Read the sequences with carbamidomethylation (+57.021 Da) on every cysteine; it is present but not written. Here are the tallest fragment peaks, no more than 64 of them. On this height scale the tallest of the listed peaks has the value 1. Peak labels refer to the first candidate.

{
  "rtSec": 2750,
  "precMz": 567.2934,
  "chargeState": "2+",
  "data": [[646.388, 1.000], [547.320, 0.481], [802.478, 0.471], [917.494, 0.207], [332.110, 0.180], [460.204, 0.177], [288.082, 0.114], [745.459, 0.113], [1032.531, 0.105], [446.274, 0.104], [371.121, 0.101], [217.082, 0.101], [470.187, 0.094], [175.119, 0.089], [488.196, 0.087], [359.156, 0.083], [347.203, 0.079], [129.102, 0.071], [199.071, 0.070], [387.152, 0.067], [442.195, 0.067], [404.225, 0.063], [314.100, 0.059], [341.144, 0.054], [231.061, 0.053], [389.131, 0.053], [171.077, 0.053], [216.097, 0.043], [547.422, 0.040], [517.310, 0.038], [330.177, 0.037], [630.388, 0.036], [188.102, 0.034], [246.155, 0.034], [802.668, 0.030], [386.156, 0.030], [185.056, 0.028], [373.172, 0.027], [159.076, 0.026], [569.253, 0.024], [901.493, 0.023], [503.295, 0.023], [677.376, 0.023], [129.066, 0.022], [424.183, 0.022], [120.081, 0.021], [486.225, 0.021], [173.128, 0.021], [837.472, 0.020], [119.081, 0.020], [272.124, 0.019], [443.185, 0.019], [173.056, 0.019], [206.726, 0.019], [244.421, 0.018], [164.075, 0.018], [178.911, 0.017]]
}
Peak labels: 173.056 [int. DG], 175.119 [y1], 199.071 [b2-H2O], 217.082 [b2], 231.061 [int. N(deam)D], 246.155 [y2], 272.124 [int. DGV], 288.082 [int. N(deam)DG], 314.100 [b3-H2O], 330.177 [y3-NH3], 332.110 [b3], 347.203 [y3], 371.121 [b4-H2O], 387.152 [int. N(deam)DGV], 389.131 [b4], 446.274 [y4], 460.204 [a5], 470.187 [b5-H2O], 488.196 [b5], 547.320 [y5], 569.253 [b6-H2O], 646.388 [y6], 745.459 [y7], 802.478 [y8], 917.494 [y9], 1032.531 [y10]
Candidate peptides:
#1 TN(deam)DGVVTVTAR, probability 0.99
Modified residues: deamidation on N2
Formula: C46H80N14O19
Share of listed intensity explained: 79%
Bonds covered: 10 of 10
Species: Ramazzottius varieornatus
Residues whose order the peaks leave open: none

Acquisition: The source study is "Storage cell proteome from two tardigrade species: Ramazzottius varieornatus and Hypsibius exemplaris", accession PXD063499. Organisms in this study: Ramazzottius varieornatus and Hypsibius exemplaris. Conditions of this sample: material: storage cells; treatment: starved 48 h. Cleaved with trypsin. Precursors were fragmented using HCD; instrument: Orbitrap Exploris 480.